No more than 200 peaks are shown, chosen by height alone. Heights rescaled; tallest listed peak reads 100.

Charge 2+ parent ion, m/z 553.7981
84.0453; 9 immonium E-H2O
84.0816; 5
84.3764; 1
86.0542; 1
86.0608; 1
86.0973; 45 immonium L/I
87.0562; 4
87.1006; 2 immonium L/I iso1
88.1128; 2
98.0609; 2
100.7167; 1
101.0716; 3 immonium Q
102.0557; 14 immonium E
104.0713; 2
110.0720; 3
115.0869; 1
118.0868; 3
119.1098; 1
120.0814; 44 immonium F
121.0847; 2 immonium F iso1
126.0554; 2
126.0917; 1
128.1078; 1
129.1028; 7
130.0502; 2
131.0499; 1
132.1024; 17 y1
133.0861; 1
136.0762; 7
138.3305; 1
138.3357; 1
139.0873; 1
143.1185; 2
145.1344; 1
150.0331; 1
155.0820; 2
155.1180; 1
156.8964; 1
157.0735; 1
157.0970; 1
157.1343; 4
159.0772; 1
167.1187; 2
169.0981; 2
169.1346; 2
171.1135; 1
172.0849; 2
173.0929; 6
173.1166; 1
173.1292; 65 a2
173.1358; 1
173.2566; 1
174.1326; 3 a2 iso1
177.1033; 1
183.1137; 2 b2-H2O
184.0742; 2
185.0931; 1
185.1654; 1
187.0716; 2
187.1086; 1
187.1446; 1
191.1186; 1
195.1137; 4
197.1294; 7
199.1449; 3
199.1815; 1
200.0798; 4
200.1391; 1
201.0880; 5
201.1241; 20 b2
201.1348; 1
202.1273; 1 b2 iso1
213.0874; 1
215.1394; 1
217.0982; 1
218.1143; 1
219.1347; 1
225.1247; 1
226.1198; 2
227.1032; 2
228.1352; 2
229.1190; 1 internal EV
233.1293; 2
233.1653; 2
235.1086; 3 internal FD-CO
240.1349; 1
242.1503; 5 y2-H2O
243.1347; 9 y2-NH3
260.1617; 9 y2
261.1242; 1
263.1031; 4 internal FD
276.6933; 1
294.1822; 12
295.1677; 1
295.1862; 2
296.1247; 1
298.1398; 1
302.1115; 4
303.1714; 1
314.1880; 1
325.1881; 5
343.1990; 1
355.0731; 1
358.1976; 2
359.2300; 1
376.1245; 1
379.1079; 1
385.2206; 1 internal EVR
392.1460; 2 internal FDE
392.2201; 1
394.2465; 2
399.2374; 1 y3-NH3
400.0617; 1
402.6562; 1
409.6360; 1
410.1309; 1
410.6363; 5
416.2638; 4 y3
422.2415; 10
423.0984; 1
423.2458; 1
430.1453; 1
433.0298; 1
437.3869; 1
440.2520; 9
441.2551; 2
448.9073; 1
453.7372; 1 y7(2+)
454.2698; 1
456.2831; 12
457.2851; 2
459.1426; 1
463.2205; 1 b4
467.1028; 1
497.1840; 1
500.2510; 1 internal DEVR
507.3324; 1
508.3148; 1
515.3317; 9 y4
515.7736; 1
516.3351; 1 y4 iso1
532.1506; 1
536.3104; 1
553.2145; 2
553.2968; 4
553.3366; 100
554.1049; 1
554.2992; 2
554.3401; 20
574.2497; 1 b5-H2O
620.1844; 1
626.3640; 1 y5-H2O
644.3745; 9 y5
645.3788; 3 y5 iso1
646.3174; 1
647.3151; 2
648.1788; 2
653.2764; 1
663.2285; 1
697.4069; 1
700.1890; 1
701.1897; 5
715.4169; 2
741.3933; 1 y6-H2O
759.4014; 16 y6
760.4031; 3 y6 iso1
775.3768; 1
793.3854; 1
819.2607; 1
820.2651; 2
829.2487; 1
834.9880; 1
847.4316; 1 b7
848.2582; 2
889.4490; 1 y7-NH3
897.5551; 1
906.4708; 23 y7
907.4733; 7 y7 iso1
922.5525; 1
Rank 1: SLFDEVRQI
Reliability: 0.99
Runners-up: nothing close
Elemental formula: C49H79N13O16
Error: +4.4 ppm
Share of listed intensity explained: 47%
Backbone bonds with an ion: 7 of 8
Source protein: Syntaxin-18 (STX18, Q9P2W9)
Location: 248-256
Protein's organism: Homo sapiens
Order not shown by the fragments: S1-L2

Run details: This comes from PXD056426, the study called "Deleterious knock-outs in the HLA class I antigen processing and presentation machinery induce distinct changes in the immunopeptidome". organism=Homo sapiens. Conditions of this sample: strain: HAP1; material: cultured cells; extract: HLA class I immunopeptides (W6/32 immunoprecipitation). The spectra come from peptides that were not subjected to protease digestion. The spectra come from Q Exactive HF, and fragmentation was by HCD.